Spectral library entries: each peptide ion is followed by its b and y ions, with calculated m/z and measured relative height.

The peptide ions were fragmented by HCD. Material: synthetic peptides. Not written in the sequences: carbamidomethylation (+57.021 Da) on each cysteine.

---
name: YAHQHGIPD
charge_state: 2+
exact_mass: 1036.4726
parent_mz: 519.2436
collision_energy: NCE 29
mz_values: [231.10,235.11,347.66,372.17,402.19,404.20,500.23,637.28,666.32,694.31,807.39]
intensity_values: [1.00,0.01,0.07,0.03,0.01,0.06,0.05,0.04,0.01,0.16,0.39]
annotation: ["y2","b2","b6++","b3","y7++","b7++","b4","b5","y6","b6","b7"]

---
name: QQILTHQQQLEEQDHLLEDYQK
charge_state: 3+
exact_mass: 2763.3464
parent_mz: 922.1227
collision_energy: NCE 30
mz_values: [147.11,257.12,275.17,370.21,438.23,523.27,553.26,580.78,644.81,682.30,709.33,773.85,795.39,830.40,894.43,908.47,1045.53,1091.01,1141.54,1160.56,1198.08,1245.60,1254.62,1288.62]
intensity_values: [0.92,0.83,0.17,0.25,0.75,0.25,0.33,0.17,0.33,0.25,0.25,0.33,1.00,0.33,0.17,0.67,0.17,0.67,0.92,0.33,0.75,0.58,0.67,0.25]
annotation: ["y1","b2","y2","b3","y3","y8++","y4","y9++","y10++","y5","y11++","y12++","y6","y13++","y14++","y7","y8","y17++","y18++","y9","y19++","b20++","y20++","y10"]

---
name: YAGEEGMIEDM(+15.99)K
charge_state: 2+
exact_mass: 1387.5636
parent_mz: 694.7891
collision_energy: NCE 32
mz_values: [147.11,235.11,292.13,294.15,409.18,421.17,538.22,550.21,607.24,613.26,651.30,738.28,782.34,839.36,851.36,968.41,1097.45,1154.47,1225.51]
intensity_values: [0.10,1.00,0.44,0.61,0.36,0.14,0.51,0.04,0.02,0.02,0.40,0.04,0.13,0.56,0.02,0.36,0.07,0.57,0.16]
annotation: ["y1","b2","b3","y2","y3","b4","y4","b5","b6","y11++","y5","b7","y6","y7","b8","y8","y9","y10","y11"]

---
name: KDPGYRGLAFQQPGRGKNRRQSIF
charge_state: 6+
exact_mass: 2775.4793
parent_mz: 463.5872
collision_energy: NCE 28
mz_values: [166.09,244.13,387.70,440.25,444.24,472.60,479.76,515.29,553.29,557.98,607.00,617.32,630.68,708.40]
intensity_values: [0.06,0.09,0.04,0.03,0.17,1.00,0.62,0.47,0.29,0.56,0.11,0.09,0.02,0.01]
annotation: ["y1","b2","b7++","y11+++","b8++","y12+++","b9++","y13+++","b10++","y14+++","y15+++","b11++","y16+++","y12++"]

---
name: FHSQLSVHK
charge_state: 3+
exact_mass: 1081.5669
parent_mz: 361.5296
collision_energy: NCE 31
mz_values: [142.59,147.11,192.12,235.64,250.62,284.17,285.13,292.18,307.16,350.67,372.17,383.24,399.73,468.26,470.27,500.23,583.36,613.31,798.45]
intensity_values: [0.03,0.13,0.03,0.08,0.03,0.72,1.00,0.02,0.05,0.02,0.24,0.20,0.02,0.06,0.50,0.21,0.09,0.03,0.02]
annotation: ["y2++","y1","y3++","y4++","b4++","y2","b2","y5++","b5++","b6++","b3","y3","y7++","y8++","y4","b4","y5","b5","y7"]

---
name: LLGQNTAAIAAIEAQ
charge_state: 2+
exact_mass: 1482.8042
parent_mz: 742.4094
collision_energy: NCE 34
mz_values: [147.08,218.11,227.18,284.20,347.16,412.26,460.24,526.30,531.28,602.31,627.35,698.38,769.42,882.50,953.54,1024.58]
intensity_values: [1.00,0.58,0.07,0.01,0.07,0.02,0.04,0.02,0.01,0.02,0.03,0.04,0.21,0.13,0.09,0.13]
annotation: ["y1","y2","b2","b3","y3","b4","y4","b5","y5","y6","b6","b7","b8","b9","b10","b11"]

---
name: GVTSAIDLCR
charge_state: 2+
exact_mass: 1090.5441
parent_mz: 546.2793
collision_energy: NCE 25
mz_values: [157.10,175.12,258.14,335.15,345.18,374.19,416.21,417.71,448.23,468.23,529.30,563.26,644.33,676.34,747.38,834.41,917.44,935.46]
intensity_values: [0.30,0.04,0.22,0.09,0.03,0.03,0.14,0.03,0.21,0.55,0.08,0.69,0.02,1.00,0.60,0.69,0.02,0.59]
annotation: ["b2","y1","b3","y2","b4","y6++","b5","y7++","y3","y8++","b6","y4","b7","y5","y6","y7","b9","y8"]

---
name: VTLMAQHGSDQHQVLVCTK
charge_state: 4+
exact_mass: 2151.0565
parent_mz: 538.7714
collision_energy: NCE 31
mz_values: [147.11,201.12,248.16,408.19,492.77,503.58,507.26,549.28,556.80,569.95,613.63,620.34,651.32,657.83,685.00,686.34,717.33,719.41,754.87,818.90,847.47,854.42,919.94]
intensity_values: [0.18,0.53,0.25,0.65,0.36,0.17,0.40,0.03,0.18,0.41,0.80,0.56,0.86,0.11,0.57,0.55,0.11,0.76,1.00,0.13,0.43,0.48,0.47]
annotation: ["y1","b2","y2","y3","y8++","y13+++","y4","b15+++","y9++","y15+++","y16+++","y5","y17+++","y11++","y18+++","y12++","b13++","y6","y13++","y14++","y7","y15++","y16++"]

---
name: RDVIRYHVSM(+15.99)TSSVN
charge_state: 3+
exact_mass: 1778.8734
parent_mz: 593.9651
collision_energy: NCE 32
mz_values: [133.06,232.13,272.14,470.76,520.29,563.81,637.33,687.85,731.37,774.88,824.42]
intensity_values: [1.00,0.14,0.03,0.08,0.13,0.09,0.21,0.19,0.24,0.89,0.38]
annotation: ["y1","y2","b2","b7++","b8++","b9++","b10++","b11++","b12++","b13++","b14++"]

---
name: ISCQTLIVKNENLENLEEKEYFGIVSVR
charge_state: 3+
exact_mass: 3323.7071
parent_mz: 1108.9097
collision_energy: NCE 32
mz_values: [175.12,201.12,274.19,361.15,361.22,460.29,489.21,573.37,590.26,599.33,630.39,663.86,700.86,703.34,777.46,784.92,816.43,841.94,878.95,906.46,915.50,940.53,1020.03,1069.57,1084.55,1141.57,1157.63,1197.66,1205.62,1255.15,1286.68,1311.69,1326.71,1368.23,1418.76,1455.75,1568.83,1642.85,1682.87,1811.92]
intensity_values: [0.35,0.13,0.08,0.08,0.31,0.27,0.10,0.10,0.38,0.21,0.58,0.12,0.04,0.38,0.52,0.06,0.13,0.12,0.04,0.10,0.10,0.87,0.12,1.00,0.13,0.23,0.06,0.54,0.50,0.46,0.06,0.31,0.40,0.15,0.08,0.42,0.12,0.06,0.17,0.08]
annotation: ["y1","b2","y2","b3","y3","y4","b4","y5","b5","y10++","y6","y11++","b12++","b6","y7","y13++","b7","y14++","b15++","y15++","b8","y8","y17++","y9","y18++","y19++","b10","y10","y20++","y21++","b11","y22++","y11","y23++","y24++","y12","y13","b14","y14","y15"]

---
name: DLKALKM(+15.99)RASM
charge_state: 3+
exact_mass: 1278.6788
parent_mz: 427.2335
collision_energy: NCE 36
mz_values: [150.06,229.12,237.09,357.21,370.18,426.73,428.25,462.24,464.23,486.79,522.31,526.29,541.33,565.82,582.83,611.26,739.36,852.44,923.48]
intensity_values: [0.43,0.14,0.13,0.08,0.19,0.15,0.37,0.53,0.15,0.05,0.03,1.00,0.10,0.05,0.07,0.31,0.12,0.07,0.06]
annotation: ["y1","b2","y2","b3","y6++","y7++","b4","y8++","y4","b8++","b9++","y9++","b5","b10++","y10++","y5","y6","y7","y8"]

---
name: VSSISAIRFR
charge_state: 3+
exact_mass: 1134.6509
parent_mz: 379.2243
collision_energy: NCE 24
mz_values: [175.12,187.11,375.22,431.77,475.28,518.80,749.44]
intensity_values: [0.01,0.04,0.04,0.04,0.52,1.00,0.01]
annotation: ["y1","b2","y6++","y7++","y8++","y9++","y6"]